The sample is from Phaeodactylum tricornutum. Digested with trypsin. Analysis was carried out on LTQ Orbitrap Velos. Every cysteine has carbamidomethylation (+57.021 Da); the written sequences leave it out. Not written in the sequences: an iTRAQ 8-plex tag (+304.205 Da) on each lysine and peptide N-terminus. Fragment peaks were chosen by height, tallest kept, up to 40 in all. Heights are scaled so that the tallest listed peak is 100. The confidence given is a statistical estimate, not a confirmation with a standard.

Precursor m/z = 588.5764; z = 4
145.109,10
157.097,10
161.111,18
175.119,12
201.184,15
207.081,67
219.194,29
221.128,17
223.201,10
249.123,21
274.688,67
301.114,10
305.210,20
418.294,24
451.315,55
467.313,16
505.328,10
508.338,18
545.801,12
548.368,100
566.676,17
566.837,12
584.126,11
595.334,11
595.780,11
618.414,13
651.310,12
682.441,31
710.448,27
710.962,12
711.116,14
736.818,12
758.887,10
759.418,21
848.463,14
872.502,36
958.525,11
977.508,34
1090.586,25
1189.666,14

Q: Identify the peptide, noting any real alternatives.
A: SLIDDELVANDASGVPK - very strong, 99%

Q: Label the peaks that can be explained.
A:
274.688 → y2++
301.114 → int. AND
305.210 → tag ion
451.315 → y1
505.328 → b2
548.368 → y2
618.414 → b3
848.463 → b5
977.508 → b6
1090.586 → b7
1189.666 → b8

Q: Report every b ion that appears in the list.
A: b2, b3, b5, b6, b7 and b8.

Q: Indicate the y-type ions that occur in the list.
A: y1 and y2.

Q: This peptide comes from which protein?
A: Uncharacterized protein (PTTT1_LOCUS39896, A0A8J9TJ17), residues 606 to 622.

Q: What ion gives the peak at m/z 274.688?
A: m/z 274.688 represents y2++, namely the last 2 residues (PK), charge 2+.